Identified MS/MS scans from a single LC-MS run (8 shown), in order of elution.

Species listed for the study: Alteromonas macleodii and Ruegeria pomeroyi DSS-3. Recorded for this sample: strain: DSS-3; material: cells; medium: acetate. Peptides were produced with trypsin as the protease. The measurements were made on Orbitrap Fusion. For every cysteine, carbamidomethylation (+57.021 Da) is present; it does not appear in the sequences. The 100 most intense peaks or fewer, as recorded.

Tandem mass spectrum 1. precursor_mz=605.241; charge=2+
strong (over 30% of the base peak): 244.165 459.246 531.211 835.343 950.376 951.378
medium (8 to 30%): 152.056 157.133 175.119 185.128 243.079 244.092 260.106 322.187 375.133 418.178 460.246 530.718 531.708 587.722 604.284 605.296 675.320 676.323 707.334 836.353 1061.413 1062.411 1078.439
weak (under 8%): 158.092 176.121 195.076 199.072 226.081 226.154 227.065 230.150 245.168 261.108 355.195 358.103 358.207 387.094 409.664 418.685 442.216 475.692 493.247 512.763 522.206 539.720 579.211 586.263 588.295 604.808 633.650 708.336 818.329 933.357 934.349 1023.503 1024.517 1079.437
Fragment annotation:
175.119,y1 +R
322.187,y2 +F
459.246,y3 +H
675.320,y5 +SE
835.343,y6 +C
418.178,y6^2
950.376,y7 +D
475.692,y7^2
1078.439,y8 +Q
539.720,y8^2
260.106,b2 +MQ
375.133,b3 +D
158.092,y1-NH3
442.216,y3-NH3
818.329,y6-NH3
409.664,y6-NH3^2
933.357,y7-NH3
1061.413,y8-NH3
530.718,y8-H2O^2
531.211,y8-NH3^2
243.079,b2-NH3
358.103,b3-NH3
244.092,int(QD)
176.121,y1 13C
261.108,b2 13C
460.246,y3 13C
531.708,y8-NH3^2 13C
676.323,y5 13C
836.353,y6 13C
951.378,y7 13C
1062.411,y8-NH3 13C
1079.437,y8 13C
Candidates:
1. MQDCSEHFR: high, 99%
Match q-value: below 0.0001
From protein: Aspartate--tRNA(Asp/Asn) ligase (aspS, Q5LUX6)
Taxon: Ruegeria pomeroyi
Neutral mass: 1208.467 Da

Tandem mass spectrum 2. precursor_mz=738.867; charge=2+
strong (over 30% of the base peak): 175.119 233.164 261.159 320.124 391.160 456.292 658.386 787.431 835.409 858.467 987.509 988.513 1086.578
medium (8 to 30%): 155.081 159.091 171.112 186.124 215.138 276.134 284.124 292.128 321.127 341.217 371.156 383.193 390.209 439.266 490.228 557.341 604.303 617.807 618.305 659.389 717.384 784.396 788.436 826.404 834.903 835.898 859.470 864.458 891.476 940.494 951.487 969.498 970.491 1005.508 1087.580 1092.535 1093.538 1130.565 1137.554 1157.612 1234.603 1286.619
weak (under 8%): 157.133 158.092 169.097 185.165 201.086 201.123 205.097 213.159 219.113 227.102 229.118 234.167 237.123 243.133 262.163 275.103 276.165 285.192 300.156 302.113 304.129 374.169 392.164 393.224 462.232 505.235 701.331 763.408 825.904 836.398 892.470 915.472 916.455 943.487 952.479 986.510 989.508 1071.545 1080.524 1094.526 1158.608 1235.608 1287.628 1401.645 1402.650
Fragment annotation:
175.119,y1 +R
456.292,y4 +PAL
557.341,y5 +T
658.386,y6 +T
787.431,y7 +E
858.467,y8 +A
987.509,y9 +E
1086.578,y10 +V
1157.612,y11 +A
320.124,b3 +DGF
391.160,b4 +A
490.228,b5 +V
158.092,y1-NH3
439.266,y4-NH3
969.498,y9-H2O
302.113,b3-H2O
292.128,a3
462.232,a5
169.097,int(PA)
171.112,int(AV)
201.086,int(EA)
201.123,int(VE-CO)
205.097,int(GF)
219.113,int(FA)
229.118,int(VE)
276.134,int(GFA)
300.156,int(AVE)
321.127,b3 13C
392.164,b4 13C
659.389,y6 13C
788.436,y7 13C
859.470,y8 13C
988.513,y9 13C
989.508,y9 13C2
1087.580,y10 13C
1158.608,y11 13C
Candidates:
1. DGFAVEAETTPALR: high, 99%
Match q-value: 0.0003
From protein: Uncharacterized protein (SPO3221, Q5LNI3)
Taxon: Ruegeria pomeroyi
Neutral mass: 1475.719 Da

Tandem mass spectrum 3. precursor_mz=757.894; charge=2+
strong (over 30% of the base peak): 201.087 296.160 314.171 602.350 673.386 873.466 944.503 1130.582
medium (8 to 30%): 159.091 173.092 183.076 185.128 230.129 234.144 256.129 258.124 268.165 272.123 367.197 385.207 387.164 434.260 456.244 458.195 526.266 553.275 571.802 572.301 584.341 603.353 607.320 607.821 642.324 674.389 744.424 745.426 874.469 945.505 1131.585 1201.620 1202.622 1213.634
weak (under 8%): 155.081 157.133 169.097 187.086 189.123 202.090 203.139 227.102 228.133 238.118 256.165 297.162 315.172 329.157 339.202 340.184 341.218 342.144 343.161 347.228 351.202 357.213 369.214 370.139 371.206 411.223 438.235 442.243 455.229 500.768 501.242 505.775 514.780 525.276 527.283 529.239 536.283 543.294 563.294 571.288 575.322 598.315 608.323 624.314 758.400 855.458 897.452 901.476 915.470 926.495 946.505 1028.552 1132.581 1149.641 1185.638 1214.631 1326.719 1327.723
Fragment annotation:
234.144,y2 +SK
347.228,y3 +L
434.260,y4 +S
602.350,y6 +PA
673.386,y7 +A
744.424,y8 +A
873.466,y9 +E
944.503,y10 +A
1130.582,y11 +W
1201.620,y12 +A
201.087,b2 +EA
314.171,b3 +L
385.207,b4 +A
571.288,b5 +W
642.324,b6 +A
584.341,y6-H2O
855.458,y9-H2O
926.495,y10-H2O
183.076,b2-H2O
296.160,b3-H2O
367.197,b4-H2O
553.275,b5-H2O
624.314,b6-H2O
173.092,a2
357.213,a4
543.294,a5
157.133,int(AL-CO)
169.097,int(AP)
185.128,int(AL)
230.129,int(AW-CO)
238.118,int(PAS-H2O)
256.129,int(PAS)
258.124,int(AW)
272.123,int(AEA)
329.157,int(AWA)
343.161,int(AEAA)
369.214,int(PASL)
371.206,int(LAW)
387.164,int(WAE)
442.243,int(ALAW)
456.244,int(PASLS)
159.091,immonium W
202.090,b2 13C
297.162,b3-H2O 13C
315.172,b3 13C
603.353,y6 13C
674.389,y7 13C
745.426,y8 13C
874.469,y9 13C
945.505,y10 13C
946.505,y10 13C2
1131.585,y11 13C
1132.581,y11 13C2
1202.622,y12 13C
Candidates:
1. EALAWAEAAPASLSK: high, 99%
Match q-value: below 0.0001
From protein: UvrABC system protein A (uvrA, Q5LRB1)
Taxon: Ruegeria pomeroyi
Neutral mass: 1513.773 Da
Likely also present: AAIM[Oxidation]RPSATLNAIIG/2 at m/z 757.92, with y2 189.123, b3 256.165, b9 915.470, b10 1028.552, b12 1213.634, b13 1326.719

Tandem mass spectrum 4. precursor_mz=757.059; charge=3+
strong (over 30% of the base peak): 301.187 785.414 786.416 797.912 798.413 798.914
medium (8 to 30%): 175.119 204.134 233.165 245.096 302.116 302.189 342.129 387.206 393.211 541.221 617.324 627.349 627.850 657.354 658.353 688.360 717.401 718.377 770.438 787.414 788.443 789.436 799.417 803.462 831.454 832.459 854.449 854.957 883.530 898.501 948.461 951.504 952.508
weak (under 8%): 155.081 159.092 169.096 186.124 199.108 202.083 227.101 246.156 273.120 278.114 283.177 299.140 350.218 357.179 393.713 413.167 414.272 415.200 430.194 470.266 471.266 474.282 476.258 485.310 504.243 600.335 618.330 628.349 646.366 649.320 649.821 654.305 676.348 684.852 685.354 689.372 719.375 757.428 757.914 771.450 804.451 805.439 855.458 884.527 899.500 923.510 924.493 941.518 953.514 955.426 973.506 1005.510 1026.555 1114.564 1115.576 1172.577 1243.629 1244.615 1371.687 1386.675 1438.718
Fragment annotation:
175.119,y1 +R
246.156,y2 +A
504.243,y4 +EE
617.324,y5 +I
688.360,y6 +A
785.414,y7 +P
393.211,y7^2
898.501,y8 +L
1026.555,y9 +Q
1438.718,y13
474.282,b4
718.377,b6 +PM[Oxidation]
831.454,b7 +I
1172.577,b10 +PED
1243.629,b11 +A
1371.687,b12 +Q
803.462,a7
302.116,int(GPM[Oxidation])
342.129,int(PED)
413.167,int(PEDA)
415.200,int(GPM[Oxidation]I)
541.221,int(PEDAQ)
654.305,int(PEDAQL)
393.713,y7^2 13C
618.330,y5 13C
719.375,b6 13C
786.416,y7 13C
787.414,y7 13C2
832.459,b7 13C
899.500,y8 13C
Candidates:
1. RLFGPM[Oxidation]IPEDAQLPAIEEAR: high, 99%
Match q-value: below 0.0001
From protein: C4-dicarboxylate transport transcriptional regulatory protein DctD (dctD-1, Q5LS76)
Taxon: Ruegeria pomeroyi
Neutral mass: 2268.155 Da

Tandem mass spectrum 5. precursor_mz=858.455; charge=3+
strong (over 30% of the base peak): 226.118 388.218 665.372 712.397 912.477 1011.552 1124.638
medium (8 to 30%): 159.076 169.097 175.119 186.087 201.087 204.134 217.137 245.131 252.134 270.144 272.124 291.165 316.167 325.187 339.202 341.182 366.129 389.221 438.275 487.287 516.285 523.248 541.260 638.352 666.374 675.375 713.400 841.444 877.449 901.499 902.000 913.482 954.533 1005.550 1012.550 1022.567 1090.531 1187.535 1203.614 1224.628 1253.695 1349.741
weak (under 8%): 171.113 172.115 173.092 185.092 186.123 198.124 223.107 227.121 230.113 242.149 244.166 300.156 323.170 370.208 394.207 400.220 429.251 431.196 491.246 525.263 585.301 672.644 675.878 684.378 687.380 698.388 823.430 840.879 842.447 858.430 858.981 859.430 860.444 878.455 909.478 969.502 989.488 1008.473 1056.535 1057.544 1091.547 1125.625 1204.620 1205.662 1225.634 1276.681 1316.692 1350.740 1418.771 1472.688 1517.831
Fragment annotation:
204.134,y2 +GK
291.165,y3 +S
388.218,y4 +P
487.287,y5 +V
712.397,y7 +PQ
841.444,y8 +E
912.477,y9 +A
1011.552,y10 +V
1124.638,y11 +L
1349.741,y13 +PQ
675.375,y13^2
1517.831,y15 +PA
201.087,b2 +AE
272.124,b3 +A
541.260,b6 +PAT
969.502,b10
1056.535,b11 +S
1224.628,b13 +PA
186.123,y2-H2O
370.208,y4-H2O
823.430,y8-H2O
523.248,b6-H2O
173.092,a2
169.097,int(AP)
171.113,int(VA)
185.092,int(SP)
198.124,int(PQ-CO)
226.118,int(PQ)
242.149,int(QL)
252.134,int(PAT-H2O)
270.144,int(PAT)
300.156,int(VAE)
316.167,int(PAF)
325.187,int(PQV)
339.202,int(PQL)
341.182,int(APAT)
394.207,int(PAPQ)
429.251,int(PAFL)
516.285,int(PAFLS)
585.301,int(PATPAF)
638.352,int(PQLVAE)
227.121,int(PQ) 13C
389.221,y4 13C
675.878,y13^2 13C
713.400,y7 13C
842.447,y8 13C
913.482,y9 13C
1012.550,y10 13C
1057.544,b11 13C
1225.634,b13 13C
1350.740,y13 13C
Candidates:
1. AEAPATPAFLSPAPQLVAEPQVPSGK: high, 99%
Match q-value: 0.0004
From protein: Lipoprotein (SPO1770, Q5LSJ8)
Taxon: Ruegeria pomeroyi
Neutral mass: 2572.343 Da

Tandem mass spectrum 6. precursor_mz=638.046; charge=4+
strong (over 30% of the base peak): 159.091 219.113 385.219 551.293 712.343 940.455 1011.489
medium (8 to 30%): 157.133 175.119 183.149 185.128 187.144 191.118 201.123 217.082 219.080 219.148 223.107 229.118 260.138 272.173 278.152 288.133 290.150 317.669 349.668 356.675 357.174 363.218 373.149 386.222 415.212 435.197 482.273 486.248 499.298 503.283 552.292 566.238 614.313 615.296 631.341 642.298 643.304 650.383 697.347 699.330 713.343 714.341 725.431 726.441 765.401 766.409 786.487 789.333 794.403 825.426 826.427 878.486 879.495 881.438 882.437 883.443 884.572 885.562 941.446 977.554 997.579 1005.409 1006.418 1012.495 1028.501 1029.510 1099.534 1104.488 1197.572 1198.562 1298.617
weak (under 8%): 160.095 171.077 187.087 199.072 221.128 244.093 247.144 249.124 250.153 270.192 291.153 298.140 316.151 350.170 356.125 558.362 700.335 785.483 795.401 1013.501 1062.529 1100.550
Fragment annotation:
278.152,y2 +MK
415.212,y3 +H
486.248,y4 +A
615.296,y5 +E
712.343,y6 +P
356.675,y6^2
825.426,y7 +L
940.455,y8 +D
1011.489,y9 +A
1197.572,y10 +W
1298.617,y11 +T
270.192,b2 +RL
385.219,b3 +D
482.273,b4 +P
642.298,b5 +C
789.333,b6 +M[Oxidation]
1005.409,b8 +SE
1104.488,b9 +V
298.140,int(PEA)
316.151,int(SEV)
373.149,int(WAD)
435.197,int(PEAH)
566.238,int(PEAHM)
159.091,immonium W
160.095,immonium W 13C
357.174,y6^2 13C
386.222,b3 13C
643.304,b5 13C
713.343,y6 13C
714.341,y6 13C2
826.427,y7 13C
1006.418,b8 13C
1012.495,y9 13C
1013.501,y9 13C2
Candidates:
1. RLDPCM[Oxidation]SEVFTWADLPEAHMK: high, 99%
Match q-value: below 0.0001
From protein: Crotonyl-CoA reductase (ccrA, Q5LXF6)
Taxon: Ruegeria pomeroyi
Neutral mass: 2548.155 Da

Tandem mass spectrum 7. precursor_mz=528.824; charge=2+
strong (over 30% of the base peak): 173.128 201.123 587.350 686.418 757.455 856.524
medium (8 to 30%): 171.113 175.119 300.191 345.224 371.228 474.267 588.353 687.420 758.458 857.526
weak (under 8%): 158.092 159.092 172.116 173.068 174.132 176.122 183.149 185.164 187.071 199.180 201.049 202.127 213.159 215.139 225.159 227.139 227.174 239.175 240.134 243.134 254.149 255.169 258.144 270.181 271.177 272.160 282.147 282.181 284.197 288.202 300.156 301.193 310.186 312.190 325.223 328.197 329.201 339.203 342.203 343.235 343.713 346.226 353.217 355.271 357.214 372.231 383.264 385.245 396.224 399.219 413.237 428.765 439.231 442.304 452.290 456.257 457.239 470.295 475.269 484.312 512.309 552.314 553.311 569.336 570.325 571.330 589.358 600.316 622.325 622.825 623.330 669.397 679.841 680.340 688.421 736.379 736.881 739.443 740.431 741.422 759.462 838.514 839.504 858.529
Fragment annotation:
175.119,y1 +R
288.202,y2 +L
345.224,y3 +G
474.267,y4 +E
587.350,y5 +L
686.418,y6 +V
343.713,y6^2
757.455,y7 +A
856.524,y8 +V
428.765,y8^2
201.123,b2 +SI
300.191,b3 +V
371.228,b4 +A
470.295,b5 +V
158.092,y1-NH3
271.177,y2-NH3
328.197,y3-NH3
456.257,y4-H2O
457.239,y4-NH3
569.336,y5-H2O
570.325,y5-NH3
669.397,y6-NH3
739.443,y7-H2O
740.431,y7-NH3
838.514,y8-H2O
839.504,y8-NH3
282.181,b3-H2O
353.217,b4-H2O
452.290,b5-H2O
173.128,a2
343.235,a4
442.304,a5
171.113,int(VA)
185.164,int(IV-CO)
187.071,int(EG)
213.159,int(IV)
215.139,int(LE-CO)
243.134,int(LE)
270.181,int(VAV)
284.197,int(IVA)
300.156,int(LEG)
342.203,int(VLE)
383.264,int(IVAV)
413.237,int(AVLE)
172.116,int(VA) 13C
174.132,a2 13C
176.122,y1 13C
202.127,b2 13C
301.193,b3 13C
329.201,y3-NH3 13C
346.226,y3 13C
372.231,b4 13C
475.269,y4 13C
571.330,y5-NH3 13C
588.353,y5 13C
589.358,y5 13C2
687.420,y6 13C
688.421,y6 13C2
758.458,y7 13C
759.462,y7 13C2
857.526,y8 13C
858.529,y8 13C2
Candidates:
1. SIVAVLEGLR: high, 99%
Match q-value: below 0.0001
From protein: Glutamate--cysteine ligase (gshA, Q5LMD8)
Taxon: Ruegeria pomeroyi
Neutral mass: 1055.633 Da

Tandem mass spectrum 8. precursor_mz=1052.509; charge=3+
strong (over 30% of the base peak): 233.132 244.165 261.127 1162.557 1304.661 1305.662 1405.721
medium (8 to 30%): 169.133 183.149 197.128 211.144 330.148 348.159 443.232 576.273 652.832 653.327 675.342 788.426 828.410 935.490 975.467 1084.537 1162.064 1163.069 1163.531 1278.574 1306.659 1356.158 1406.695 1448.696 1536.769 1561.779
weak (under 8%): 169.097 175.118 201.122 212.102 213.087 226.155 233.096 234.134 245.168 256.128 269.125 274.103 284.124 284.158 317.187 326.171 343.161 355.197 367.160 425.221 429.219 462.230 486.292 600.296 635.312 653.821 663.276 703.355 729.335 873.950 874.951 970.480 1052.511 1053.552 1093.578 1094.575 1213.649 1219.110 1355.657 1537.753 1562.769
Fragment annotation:
244.165,y2 +PK
486.292,y4 +LE
1561.779,y14
1162.064,y21^2
261.127,b2 +M[Oxidation]I
348.159,b3 +S
226.155,y2-H2O
355.197,y3-H2O
197.128,b2-CH4SO
330.148,b3-H2O
429.219,b4-H2O
233.132,a2
1052.511,p^3
274.103,int(GDT)
284.124,int(PDA)
326.171,int(LPD)
663.276,int(PDATFM)
234.134,a2 13C
245.168,y2 13C
1162.557,y21^2 13C
1163.069,y21^2 13C2
1562.769,y14 13C
Candidates:
1. M[Oxidation]ISVGDTLPDATFMVFSDKGPETVDLEPK: fairly high, 90%
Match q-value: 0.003
From protein: Glutathione-dependent peroxiredoxin (SPO3736, Q5LM28)
Taxon: Ruegeria pomeroyi
Neutral mass: 3154.505 Da
Likely also present: DIKEQDVFMGDMPLMTPNGTFIVNGTER/3 at m/z 1052.50, with y1 175.118, y4 462.230, y5 576.273, y6 675.342, y7 788.426, b7 828.410, y8 935.490, b11 1278.574, y12 1304.661